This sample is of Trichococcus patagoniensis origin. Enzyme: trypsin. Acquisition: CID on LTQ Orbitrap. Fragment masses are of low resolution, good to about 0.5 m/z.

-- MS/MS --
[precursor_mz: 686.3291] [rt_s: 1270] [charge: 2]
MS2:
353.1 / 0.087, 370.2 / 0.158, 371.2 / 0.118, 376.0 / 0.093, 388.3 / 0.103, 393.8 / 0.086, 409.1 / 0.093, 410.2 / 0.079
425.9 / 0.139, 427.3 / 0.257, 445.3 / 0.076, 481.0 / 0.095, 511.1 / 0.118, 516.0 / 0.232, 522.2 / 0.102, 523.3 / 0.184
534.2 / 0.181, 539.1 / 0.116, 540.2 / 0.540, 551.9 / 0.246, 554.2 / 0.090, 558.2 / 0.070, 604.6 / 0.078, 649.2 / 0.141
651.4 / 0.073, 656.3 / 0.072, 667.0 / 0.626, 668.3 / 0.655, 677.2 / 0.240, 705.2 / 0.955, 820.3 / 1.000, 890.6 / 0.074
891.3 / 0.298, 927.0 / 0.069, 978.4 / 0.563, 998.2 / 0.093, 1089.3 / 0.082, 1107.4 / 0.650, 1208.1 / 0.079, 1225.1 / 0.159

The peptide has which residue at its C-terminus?
Residue: lysine (K).

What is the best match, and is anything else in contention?
YTESADPYANIK
Confidence: very strong, 99%

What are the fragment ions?
y6^2 353.1
b3-18 376.0
y4 445.3
b4 481.0
b5-18 534.2
y10^2 554.2
y11^2 604.6
b6 667.0
precursor-18^2 677.2
y6 705.2
y7 820.3
y8 891.3
y9 978.4
b9 998.2
y10-18 1089.3
y10 1107.4

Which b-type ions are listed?
b4, b6 and b9.

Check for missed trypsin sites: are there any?
No missed sites.

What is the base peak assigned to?
Peak m/z 820.3 -> y7: the last 7 residues (DPYANIK), charge 1+.

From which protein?
Damage-control phosphatase ARMT1-like metal-binding domain-containing protein (C8U37_10849, A0A2T5IKY0), residues 63 to 74.